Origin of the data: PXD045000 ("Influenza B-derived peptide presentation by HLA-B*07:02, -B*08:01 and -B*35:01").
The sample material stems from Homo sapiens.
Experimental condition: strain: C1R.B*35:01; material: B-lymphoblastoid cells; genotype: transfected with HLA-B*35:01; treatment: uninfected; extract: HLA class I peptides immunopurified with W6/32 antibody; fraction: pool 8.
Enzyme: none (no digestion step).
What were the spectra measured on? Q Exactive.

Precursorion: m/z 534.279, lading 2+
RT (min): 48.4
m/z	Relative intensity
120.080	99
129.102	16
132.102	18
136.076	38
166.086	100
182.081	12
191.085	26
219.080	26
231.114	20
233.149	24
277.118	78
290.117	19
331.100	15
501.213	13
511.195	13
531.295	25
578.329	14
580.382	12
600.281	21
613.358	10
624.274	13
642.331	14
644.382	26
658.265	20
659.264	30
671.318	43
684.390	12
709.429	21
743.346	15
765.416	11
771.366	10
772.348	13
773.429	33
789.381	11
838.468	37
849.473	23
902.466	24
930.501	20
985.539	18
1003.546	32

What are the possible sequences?
M(+15.99)AAKILEEF - very high, 99%

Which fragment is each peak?
m/z 166.086: y1 +F
m/z 849.473: y7
m/z 219.080: b2 +M(+15.99)A
m/z 290.117: b3 +A
m/z 531.295: b5 +KI
m/z 644.382: b6 +L
m/z 773.429: b7 +E
m/z 902.466: b8 +E
m/z 277.118: y2-H2O
m/z 580.382: b6-CH4SO
m/z 709.429: b7-CH4SO
m/z 838.468: b8-CH4SO
m/z 191.085: a2
m/z 120.080: immonium F